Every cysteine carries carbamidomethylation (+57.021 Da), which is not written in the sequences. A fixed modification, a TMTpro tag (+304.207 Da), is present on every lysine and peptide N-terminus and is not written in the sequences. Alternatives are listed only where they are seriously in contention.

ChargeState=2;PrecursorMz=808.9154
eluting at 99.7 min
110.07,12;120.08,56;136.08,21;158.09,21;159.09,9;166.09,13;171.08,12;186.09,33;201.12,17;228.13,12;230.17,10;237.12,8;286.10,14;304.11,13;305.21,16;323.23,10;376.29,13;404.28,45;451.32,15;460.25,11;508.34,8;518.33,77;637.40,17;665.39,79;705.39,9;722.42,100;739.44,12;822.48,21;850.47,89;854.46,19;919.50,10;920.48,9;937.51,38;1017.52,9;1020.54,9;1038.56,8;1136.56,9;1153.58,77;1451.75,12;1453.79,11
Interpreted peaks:
imm(F): 120.08
internal GQ-CO: 158.09
y1: 166.09
internal GQ: 186.09
internal LN: 228.13
y2: 237.12
internal STD-H2O: 286.10
internal STD: 304.11
whole tag: 305.21
a1: 376.29
b1: 404.28
b2: 518.33
a3: 637.40
b3: 665.39
b4-NH3: 705.39
b4: 722.42
a5: 822.48
b5: 850.47
b6-H2O: 919.50
b6-NH3: 920.48
b6: 937.51
b7-H2O: 1020.54
b7: 1038.56
b8-NH3: 1136.56
b8: 1153.58
b11: 1451.75
Proposed peptides:
- VNFGQSTDLNAF (confidence 0.99)
Modifications: only the fixed ones
Chemical formula: C66[13C]7H110N16[15N]2O23
Monoisotopic mass: 1615.8167 Da
Precursor error: -0.3 ppm
Explained intensity: 82%
Bonds covered: 10 of 11
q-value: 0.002
Taxon: Rattus norvegicus
Observed mass: 1615.816 Da

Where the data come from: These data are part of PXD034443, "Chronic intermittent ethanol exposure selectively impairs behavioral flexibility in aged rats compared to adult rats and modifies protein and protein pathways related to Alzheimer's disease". This one is from Rattus norvegicus. Peptides were generated by digestion with trypsin. Spectra from Q Exactive HF.